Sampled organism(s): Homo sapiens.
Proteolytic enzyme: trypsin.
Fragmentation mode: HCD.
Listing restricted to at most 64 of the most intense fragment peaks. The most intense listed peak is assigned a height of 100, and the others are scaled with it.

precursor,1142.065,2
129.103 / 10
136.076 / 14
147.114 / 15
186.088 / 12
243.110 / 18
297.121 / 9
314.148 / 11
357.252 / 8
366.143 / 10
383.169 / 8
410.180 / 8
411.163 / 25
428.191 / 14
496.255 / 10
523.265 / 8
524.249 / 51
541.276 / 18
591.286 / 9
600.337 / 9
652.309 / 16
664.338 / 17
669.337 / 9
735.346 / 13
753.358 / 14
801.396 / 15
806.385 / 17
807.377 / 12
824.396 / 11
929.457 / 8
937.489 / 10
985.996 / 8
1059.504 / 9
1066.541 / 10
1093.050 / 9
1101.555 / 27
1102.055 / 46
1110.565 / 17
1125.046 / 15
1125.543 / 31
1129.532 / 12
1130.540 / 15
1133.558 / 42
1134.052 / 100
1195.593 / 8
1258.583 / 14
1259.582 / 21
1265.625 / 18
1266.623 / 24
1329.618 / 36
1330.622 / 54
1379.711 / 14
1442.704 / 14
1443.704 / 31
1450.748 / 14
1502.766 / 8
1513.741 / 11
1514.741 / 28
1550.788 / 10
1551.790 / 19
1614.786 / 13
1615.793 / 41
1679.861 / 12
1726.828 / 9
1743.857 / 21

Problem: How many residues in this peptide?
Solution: Its length is 21 residues.

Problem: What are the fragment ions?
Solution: 147.114 is y1 +K, 664.338 is y6, 801.396 is y7 +H, 929.457 is y8 +Q, 1129.532 is y10 +AE, 1258.583 is y11 +E, 1329.618 is y12 +A, 1442.704 is y13 +I, 1513.741 is y14 +A, 1614.786 is y15 +T, 243.110 is b2 +QN, 314.148 is b3 +A, 428.191 is b4 +N, 541.276 is b5 +L, 669.337 is b6 +Q, 129.103 is y1-H2O, 600.337 is y6-CH4SO, 1265.625 is y12-CH4SO, 1550.788 is y15-CH4SO, 297.121 is b3-NH3, 410.180 is b4-H2O, 411.163 is b4-NH3, 523.265 is b5-H2O, 524.249 is b5-NH3, 652.309 is b6-NH3, 753.358 is b7-NH3, 824.396 is b8-NH3, 1133.558 is precursor-NH3^2, 1130.540 is y10 13C, 1134.052 is precursor-NH3^2 13C, 1259.582 is y11 13C, 1266.623 is y12-CH4SO 13C, 1330.622 is y12 13C

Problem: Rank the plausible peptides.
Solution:
1. QNANLQTAIAEAEQHGEM(ox)ALK, probability 0.99

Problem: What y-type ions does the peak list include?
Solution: y1, y6, y7, y8, y10, y11, y12, y13, y14 and y15.

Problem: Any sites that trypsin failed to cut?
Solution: Missed cleavages: none.

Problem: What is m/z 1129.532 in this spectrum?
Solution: The peak at m/z 1129.532 is assigned to y10, which represents the last 10 residues (AEQHGEMALK), charge 1+.

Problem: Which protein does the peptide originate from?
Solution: Keratin, type II cytoskeletal 3 (KRT3, P12035), residues 438 to 458.